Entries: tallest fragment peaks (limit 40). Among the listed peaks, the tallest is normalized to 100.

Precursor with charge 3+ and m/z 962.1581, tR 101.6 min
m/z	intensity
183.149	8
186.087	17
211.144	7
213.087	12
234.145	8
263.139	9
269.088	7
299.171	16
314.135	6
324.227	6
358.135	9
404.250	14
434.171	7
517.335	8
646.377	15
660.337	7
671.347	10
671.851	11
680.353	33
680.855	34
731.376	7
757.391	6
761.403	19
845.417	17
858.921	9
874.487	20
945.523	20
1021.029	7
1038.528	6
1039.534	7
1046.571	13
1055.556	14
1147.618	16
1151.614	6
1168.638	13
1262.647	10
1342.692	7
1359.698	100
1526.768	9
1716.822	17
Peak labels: 234.15 = y2, 404.25 = y4, 517.34 = y5, 646.38 = y6, 761.40 = y7, 874.49 = y8, 945.52 = y9, 1046.57 = y10, 1147.62 = y11, 1262.65 = y12, 1359.70 = y13, 680.35 = y13²⁺, 1716.82 = y18, 858.92 = y18²⁺, 186.09 = b2, 299.17 = b3, 660.34 = b6, 731.38 = b7, 845.42 = b8, 1055.56 = b10, 1168.64 = b11, 671.35 = y13-H2O²⁺, 1526.77 = y16-H2O, 1038.53 = b10-NH3, 1151.61 = b11-NH3, 183.15 = internal PI-CO, 211.14 = internal PI, 213.09 = internal PD, 314.14 = internal PDT, 324.23 = internal PII, 434.17 = internal TM(+15.99)AN, 671.85 = y13-H2O²⁺+i, 680.86 = y13²⁺+i, 1039.53 = b10-NH3+i
Candidate peptides:
* GQILTM(+15.99)ANPIIGN(+0.98)GGAPDTTALDELGLSK (95%)
PTMs: oxidation on M6 and deamidation on N13
Chemical formula: C123H206N32O45S
Backbone bonds with an ion: 18 of 28
Order not shown by the fragments: G1-Q2, L4-M6, P9-I10, G12-A16, G26-L27, S28-K29

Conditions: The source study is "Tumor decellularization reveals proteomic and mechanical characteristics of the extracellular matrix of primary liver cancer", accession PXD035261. Taxonomy: Homo sapiens. The protease here was trypsin. MS/MS on Orbitrap Fusion Lumos, fragmentation by HCD.